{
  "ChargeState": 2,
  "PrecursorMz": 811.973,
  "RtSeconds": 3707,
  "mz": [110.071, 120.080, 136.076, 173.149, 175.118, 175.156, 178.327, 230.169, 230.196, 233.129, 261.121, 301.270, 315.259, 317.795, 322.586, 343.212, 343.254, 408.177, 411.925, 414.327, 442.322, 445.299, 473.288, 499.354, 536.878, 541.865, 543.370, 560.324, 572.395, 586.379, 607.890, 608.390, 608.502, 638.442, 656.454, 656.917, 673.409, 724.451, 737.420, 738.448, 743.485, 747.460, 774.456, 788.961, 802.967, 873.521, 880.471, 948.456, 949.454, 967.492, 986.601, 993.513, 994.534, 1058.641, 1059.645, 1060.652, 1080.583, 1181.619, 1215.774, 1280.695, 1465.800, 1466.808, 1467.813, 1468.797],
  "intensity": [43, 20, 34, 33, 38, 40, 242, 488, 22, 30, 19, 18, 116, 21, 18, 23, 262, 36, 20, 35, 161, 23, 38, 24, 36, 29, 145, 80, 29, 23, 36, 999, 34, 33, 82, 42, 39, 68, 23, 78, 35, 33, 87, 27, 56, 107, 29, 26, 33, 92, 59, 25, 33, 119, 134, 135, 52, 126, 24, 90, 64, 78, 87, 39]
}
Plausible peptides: {"[TMT6plex]-LVTISK[TMT6plex]DPYE": "99%"}
Modified residues: a TMT 6/10/11-plex tag on the N-terminus and a TMT 6/10/11-plex tag on K6; Molecular formula: C69[13C]8H125N13[15N]2O22; Intensity explained: 63%; Bond coverage: 8 of 9; From protein: UDP-glucose 6-dehydrogenase (UGDH, O60701); Protein positions: 394-403
Identified fragments:
| m/z | ion |
|---|---|
| 408.177 | y3 |
| 880.471 | y5 |
| 967.492 | y6 |
| 1080.583 | y7 |
| 1181.619 | y8 |
| 1280.695 | y9 |
| 343.254 | b1 |
| 442.322 | b2 |
| 543.370 | b3 |
| 656.454 | b4 |
| 743.485 | b5 |
| 1215.774 | b7 |
| 608.390 | b7++ |
| 656.917 | b8++ |
| 738.448 | b9++ |
| 638.442 | b4-H2O |
| 541.865 | b6-H2O++ |
| 315.259 | a1 |
| 414.327 | a2 |
| 802.967 | precursor-H2O++ |
| 233.129 | internal-PY-CO |
| 261.121 | internal-PY |
| 445.299 | internal-SK[TMT6plex] |
| 560.324 | internal-SK[TMT6plex]D |
| 673.409 | internal-ISK[TMT6plex]D |
| 136.076 | imm Y |
| 230.169 | whole tag |

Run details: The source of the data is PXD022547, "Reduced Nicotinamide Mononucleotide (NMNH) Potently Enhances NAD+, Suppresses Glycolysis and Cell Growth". The sample was prepared from Homo sapiens. The sample: material: cultured cells. Digestion enzyme: trypsin. The peptide ions were fragmented by HCD; the mass spectrometer was Orbitrap Fusion Lumos.